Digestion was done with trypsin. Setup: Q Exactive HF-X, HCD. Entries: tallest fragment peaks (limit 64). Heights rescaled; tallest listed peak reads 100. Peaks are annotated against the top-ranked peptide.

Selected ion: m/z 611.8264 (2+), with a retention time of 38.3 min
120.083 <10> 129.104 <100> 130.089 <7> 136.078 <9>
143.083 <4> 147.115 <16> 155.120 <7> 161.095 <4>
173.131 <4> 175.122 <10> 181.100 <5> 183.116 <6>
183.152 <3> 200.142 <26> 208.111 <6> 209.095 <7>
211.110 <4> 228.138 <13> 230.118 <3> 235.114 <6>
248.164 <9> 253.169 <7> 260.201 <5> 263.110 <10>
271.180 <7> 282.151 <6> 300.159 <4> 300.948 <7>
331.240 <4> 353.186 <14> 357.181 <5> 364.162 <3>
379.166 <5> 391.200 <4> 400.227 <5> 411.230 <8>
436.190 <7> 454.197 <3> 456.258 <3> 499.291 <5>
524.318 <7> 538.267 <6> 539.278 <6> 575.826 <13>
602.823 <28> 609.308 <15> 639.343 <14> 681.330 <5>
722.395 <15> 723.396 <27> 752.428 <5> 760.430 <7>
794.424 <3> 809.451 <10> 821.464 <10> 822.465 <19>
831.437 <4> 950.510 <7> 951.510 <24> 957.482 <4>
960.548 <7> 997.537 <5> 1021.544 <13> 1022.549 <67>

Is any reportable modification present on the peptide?
Yes, the peptide carries deamidation on N7.

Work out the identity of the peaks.
147.12 y1; 248.16 y2; 411.23 y3; 524.32 y4; 639.34 y5; 752.43 y6; 809.45 y7; 997.54 y9; 129.10 y1-H2O; 130.09 y1-NH3; 208.11 b2-H2O; 209.10 b2-NH3; 454.20 b5-NH3; 681.33 b7-H2O; 957.48 b9-H2O; 602.82 precursor-H2O++; 136.08 imm. Y

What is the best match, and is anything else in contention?
#1 QPSTGIN[Deamidated]LYTK: near certain, 99%